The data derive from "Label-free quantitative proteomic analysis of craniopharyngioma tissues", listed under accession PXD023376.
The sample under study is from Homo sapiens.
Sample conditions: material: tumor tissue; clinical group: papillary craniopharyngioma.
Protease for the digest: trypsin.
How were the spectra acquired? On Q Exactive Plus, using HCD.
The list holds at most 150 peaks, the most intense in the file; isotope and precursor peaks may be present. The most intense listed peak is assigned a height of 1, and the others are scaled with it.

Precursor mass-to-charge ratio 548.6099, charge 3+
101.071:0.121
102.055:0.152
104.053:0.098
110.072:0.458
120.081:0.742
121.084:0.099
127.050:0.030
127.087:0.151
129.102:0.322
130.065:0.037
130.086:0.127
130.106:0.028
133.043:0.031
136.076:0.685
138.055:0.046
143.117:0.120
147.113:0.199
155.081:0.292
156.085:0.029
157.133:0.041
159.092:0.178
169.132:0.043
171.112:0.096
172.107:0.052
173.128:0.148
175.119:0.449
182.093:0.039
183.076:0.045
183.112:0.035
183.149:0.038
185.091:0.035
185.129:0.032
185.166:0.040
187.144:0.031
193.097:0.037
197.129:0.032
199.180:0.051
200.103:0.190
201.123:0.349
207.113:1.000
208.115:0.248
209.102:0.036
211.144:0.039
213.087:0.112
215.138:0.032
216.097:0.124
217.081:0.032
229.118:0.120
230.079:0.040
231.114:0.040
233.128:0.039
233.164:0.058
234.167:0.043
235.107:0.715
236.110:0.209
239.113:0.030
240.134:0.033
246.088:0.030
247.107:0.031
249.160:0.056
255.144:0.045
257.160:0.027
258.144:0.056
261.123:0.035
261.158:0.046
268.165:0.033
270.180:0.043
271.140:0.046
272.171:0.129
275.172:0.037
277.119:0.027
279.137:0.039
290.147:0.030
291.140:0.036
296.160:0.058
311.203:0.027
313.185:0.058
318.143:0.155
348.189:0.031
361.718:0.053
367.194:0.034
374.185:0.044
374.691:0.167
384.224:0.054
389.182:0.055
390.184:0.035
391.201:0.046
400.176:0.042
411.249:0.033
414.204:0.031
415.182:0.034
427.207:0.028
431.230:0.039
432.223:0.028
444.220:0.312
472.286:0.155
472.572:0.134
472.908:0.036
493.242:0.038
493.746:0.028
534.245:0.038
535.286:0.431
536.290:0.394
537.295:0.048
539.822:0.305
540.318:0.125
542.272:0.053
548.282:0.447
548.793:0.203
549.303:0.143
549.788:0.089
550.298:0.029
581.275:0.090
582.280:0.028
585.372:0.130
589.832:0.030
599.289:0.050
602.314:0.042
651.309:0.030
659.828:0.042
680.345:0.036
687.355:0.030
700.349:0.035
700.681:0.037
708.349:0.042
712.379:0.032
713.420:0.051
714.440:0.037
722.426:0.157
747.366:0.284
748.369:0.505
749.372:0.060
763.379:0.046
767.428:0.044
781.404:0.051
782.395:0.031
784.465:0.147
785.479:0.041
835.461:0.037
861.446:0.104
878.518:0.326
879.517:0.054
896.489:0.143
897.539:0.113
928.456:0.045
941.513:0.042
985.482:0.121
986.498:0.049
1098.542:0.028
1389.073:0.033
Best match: VEPGYLGFTVHPGDR - 0.95
PTMs: none
Elemental formula: C75H110N20O22
Monoisotopic mass: 1642.8104 Da
Share of listed intensity explained: 27%
Cleavages seen: 10 of 14
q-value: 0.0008
Organism: Homo sapiens
Neutral mass: 1642.808 Da
Stretches of unproven order: V1-E2, G4-L6, P12-G13
Assigned peaks: imm E at 102.055, imm H at 110.072, imm F at 120.081, imm F isotope at 121.084, imm Y at 136.076, y(1) at 175.119, a(2) at 201.123, b(2) at 229.118, y(2) at 290.147, y(5)++ at 291.140, int(PGY) at 318.143, int(FTV) at 348.189, y(7)++ at 391.201, int(PGYL) at 431.230, y(4) at 444.220, y(13)+++ at 472.572, y(13)+++ isotope at 472.908, y(9)++ at 493.242, y(9)++ isotope at 493.746, y(5) at 581.275, y(5) isotope at 582.280, y(12)-NH3++ at 651.309, y(12)++ at 659.828, y(6) at 680.345, y(13)++ at 708.349, y(7)-H2O at 763.379, y(7) at 781.404, y(8) at 928.456, y(9) at 985.482